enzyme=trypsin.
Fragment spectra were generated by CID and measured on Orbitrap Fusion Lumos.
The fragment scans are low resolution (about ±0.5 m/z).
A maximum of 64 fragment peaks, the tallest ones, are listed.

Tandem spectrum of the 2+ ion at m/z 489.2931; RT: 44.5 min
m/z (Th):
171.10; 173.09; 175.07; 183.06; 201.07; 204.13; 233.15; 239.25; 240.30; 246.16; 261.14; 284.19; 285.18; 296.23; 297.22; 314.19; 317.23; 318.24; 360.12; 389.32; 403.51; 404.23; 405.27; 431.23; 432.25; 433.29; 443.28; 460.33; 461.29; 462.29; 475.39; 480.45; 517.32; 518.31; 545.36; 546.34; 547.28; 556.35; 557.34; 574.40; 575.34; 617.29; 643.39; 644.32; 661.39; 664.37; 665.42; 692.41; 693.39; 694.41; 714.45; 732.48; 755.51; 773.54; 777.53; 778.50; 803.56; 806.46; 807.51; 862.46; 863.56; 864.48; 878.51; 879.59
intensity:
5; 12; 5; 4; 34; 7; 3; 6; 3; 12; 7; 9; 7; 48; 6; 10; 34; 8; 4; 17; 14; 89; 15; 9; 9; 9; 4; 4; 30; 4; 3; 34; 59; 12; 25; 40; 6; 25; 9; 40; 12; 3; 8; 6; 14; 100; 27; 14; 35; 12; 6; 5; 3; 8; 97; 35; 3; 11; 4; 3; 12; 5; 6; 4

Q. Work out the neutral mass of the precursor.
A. 976.572 Da, from (m/z − 1.00728) × 2.

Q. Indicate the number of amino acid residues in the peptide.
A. Residues: 9.

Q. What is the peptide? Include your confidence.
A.
1. VTIFLSAAR (confidence 99%)

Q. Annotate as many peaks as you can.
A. 173.09 a2+ | 175.07 y1+ | 183.06 b2-H2O+ | 201.07 b2+ | 246.16 y2+ | 296.23 b3-H2O+ | 314.19 b3+ | 317.23 y3+ | 389.32 y7++ | 404.23 y4+ | 405.27 y4+ isotope | 433.29 a4+ | 443.28 b4-H2O+ | 461.29 b4+ | 462.29 b4+ isotope | 480.45 prec-H2O++ | 517.32 y5+ | 518.31 y5+ isotope | 556.35 b5-H2O+ | 557.34 b5-H2O+ isotope | 574.40 b5+ | 575.34 b5+ isotope | 643.39 b6-H2O+ | 661.39 b6+ | 664.37 y6+ | 665.42 y6+ isotope | 714.45 b7-H2O+ | 732.48 b7+ | 777.53 y7+ | 778.50 y7+ isotope | 803.56 b8+ | 878.51 y8+ | 879.59 y8+ isotope

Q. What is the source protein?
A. Small ribosomal subunit protein uS3 (rpsC, U1F7X7), residues 63 to 71.

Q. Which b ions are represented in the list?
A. b2, b3, b4, b5, b6, b7 and b8.

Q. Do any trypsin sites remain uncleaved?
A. Zero.

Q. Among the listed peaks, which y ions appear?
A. y1, y2, y3, y4, y5, y6, y7 and y8.